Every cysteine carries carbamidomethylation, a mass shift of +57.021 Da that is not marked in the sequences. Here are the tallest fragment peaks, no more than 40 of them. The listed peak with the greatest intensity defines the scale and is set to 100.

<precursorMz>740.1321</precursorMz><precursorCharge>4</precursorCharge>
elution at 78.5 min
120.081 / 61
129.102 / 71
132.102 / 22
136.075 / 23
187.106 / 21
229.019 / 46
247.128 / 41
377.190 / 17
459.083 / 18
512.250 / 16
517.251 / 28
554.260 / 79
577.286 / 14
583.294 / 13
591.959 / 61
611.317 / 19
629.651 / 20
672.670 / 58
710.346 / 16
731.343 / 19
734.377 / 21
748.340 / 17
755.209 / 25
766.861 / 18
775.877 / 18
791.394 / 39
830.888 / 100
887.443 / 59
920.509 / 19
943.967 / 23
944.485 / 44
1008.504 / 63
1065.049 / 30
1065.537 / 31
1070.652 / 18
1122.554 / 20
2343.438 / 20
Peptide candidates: {"KNPPSARNGGHETDAQILELNQQLVDL": 0.90}
Calculated mass: 2956.5003 Da; Precursor error: -0.3 ppm; Matched intensity: 49%; Bond coverage: 9 of 26; Protein match: Microtubule-associated protein RP/EB family member 3 (MAPRE3, Q9UPY8); Organism: Homo sapiens; Observed mass: 2956.499 Da
Explained peaks:
| m/z | ion |
|---|---|
| 830.888 | b16 2+ |
| 554.260 | b16 3+ |
| 1008.504 | b19 2+ |
| 591.959 | b17 3+ |
| 887.443 | b17 2+ |
| 672.670 | b19 3+ |
| 247.128 | y2 |
| 1065.049 | b20 2+ |
| 943.967 | b18 2+ |
| 132.102 | y1 |
| 629.651 | b18 3+ |
| 731.343 | b14 2+ |
| 766.861 | b15 2+ |
| 583.294 | int. PSARNG |

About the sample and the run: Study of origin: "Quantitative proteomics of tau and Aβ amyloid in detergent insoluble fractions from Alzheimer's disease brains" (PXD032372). The analysed material came from Homo sapiens. Protein cleavage by Lys-N. Recorded with HCD fragmentation (instrument: Orbitrap Eclipse).